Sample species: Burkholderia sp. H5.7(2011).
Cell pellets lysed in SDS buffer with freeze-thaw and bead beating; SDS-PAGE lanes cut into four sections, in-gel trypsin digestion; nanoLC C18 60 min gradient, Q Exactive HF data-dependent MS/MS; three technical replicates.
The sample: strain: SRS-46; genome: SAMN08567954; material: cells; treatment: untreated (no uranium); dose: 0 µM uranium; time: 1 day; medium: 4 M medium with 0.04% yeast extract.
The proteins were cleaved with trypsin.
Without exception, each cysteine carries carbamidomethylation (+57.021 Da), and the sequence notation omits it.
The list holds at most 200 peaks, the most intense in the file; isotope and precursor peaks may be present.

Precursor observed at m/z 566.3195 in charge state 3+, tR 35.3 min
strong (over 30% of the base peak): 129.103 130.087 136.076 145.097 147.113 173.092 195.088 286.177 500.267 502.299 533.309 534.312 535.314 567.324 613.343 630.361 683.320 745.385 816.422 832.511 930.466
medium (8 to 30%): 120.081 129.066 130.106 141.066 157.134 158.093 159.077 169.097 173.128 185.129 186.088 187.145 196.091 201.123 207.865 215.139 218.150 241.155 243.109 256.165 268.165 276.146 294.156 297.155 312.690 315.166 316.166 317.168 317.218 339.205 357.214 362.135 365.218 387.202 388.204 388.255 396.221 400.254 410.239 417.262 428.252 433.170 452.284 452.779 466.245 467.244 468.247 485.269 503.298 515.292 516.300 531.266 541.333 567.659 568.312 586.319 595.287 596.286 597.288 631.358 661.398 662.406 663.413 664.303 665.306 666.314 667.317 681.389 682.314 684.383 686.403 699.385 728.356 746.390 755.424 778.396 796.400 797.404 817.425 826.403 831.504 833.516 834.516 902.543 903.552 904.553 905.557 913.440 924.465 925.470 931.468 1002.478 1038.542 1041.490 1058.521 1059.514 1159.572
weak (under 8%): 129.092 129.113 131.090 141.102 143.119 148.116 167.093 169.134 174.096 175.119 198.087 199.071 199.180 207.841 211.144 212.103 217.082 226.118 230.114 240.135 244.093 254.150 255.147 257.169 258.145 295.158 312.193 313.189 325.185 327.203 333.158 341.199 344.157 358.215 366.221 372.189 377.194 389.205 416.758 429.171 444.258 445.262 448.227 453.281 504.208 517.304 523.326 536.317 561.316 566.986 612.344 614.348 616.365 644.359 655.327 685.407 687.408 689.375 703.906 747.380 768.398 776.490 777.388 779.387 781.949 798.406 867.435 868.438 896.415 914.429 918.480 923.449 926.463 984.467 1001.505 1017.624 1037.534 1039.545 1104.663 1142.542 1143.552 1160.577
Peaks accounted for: 129.103: y1-H2O, 147.113: y1, 533.309: y5, 130.087: y1-NH3, 195.088: b2, 682.314: b7, 664.303: b7-H2O, 218.150: y2, 595.287: b6, 130.106: y1-H2O M+1, 120.081: immonium F, 466.245: b5, 831.504: y8, 276.146: b3-H2O, 365.218: y3, 294.156: b3, 196.091: b2 M+1, 661.398: y6, 902.543: y9, 201.123: y2-NH3, 148.116: y1 M+1, 377.194: b4-H2O, 295.158: b3 M+1, 777.388: b8-H2O, 366.221: y3 M+1, 167.093: a2, 448.227: b5-H2O, 131.090: y1-NH3 M+1, 616.365: y12^2+, 923.449: b10
Proposed peptides:
  HGVTAESLAGLKPAFAK - 99%
Matched intensity: 19%
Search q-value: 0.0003
Protein match: Acetyl-CoA acetyltransferase (WJ35_03230, A0A1B4LGD6)
Observed mass: 1695.937 Da